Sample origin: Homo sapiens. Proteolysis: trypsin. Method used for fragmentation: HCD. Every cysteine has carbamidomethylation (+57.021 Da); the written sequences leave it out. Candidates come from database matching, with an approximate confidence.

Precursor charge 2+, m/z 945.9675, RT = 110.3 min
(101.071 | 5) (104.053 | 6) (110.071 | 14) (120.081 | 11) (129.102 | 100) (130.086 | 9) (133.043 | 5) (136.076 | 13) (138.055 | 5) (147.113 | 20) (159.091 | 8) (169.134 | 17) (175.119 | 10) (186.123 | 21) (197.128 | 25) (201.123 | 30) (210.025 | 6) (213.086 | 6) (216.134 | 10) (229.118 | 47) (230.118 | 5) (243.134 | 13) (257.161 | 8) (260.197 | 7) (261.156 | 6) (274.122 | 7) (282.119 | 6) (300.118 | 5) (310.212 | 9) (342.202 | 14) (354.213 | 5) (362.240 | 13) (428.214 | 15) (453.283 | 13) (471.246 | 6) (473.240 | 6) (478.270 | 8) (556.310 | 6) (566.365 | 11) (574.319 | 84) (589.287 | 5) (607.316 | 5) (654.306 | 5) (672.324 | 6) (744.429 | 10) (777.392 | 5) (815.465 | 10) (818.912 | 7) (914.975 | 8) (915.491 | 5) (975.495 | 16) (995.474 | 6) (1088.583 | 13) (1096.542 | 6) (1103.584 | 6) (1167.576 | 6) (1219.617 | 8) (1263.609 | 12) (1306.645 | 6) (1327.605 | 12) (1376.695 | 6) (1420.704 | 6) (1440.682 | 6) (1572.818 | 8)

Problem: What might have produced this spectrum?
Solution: DLLENSMLCAGIPDSKK, probability 99%

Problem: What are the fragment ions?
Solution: 129.102 is y1-H2O, 574.319 is y5, 229.118 is b2, 201.123 is a2, 147.113 is y1, 975.495 is y9, 428.214 is PDSK internal, 342.202 is b3, 362.240 is y3, 1088.583 is y10, 815.465 is y8, 744.429 is y7, 130.086 is y1-NH3, 1219.617 is y11, 1306.645 is y12, 1420.704 is y13, 672.324 is b6, 556.310 is y5-H2O, 471.246 is b4, 104.053 is Imm-M, 300.118 is PDS internal, 133.043 is Imm-C(cam), 654.306 is b6-H2O

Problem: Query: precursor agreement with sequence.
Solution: The computed m/z is 945.9686; the error is therefore -1.2 ppm.

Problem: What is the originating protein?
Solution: Kallikrein-7 (KLK7, P49862), residues 182 to 198.

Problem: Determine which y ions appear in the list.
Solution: y1, y3, y5, y7, y8, y9, y10, y11, y12 and y13.

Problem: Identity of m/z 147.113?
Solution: m/z: 147.113 | Ion: y1 | Description: the last residue (K), charge 1+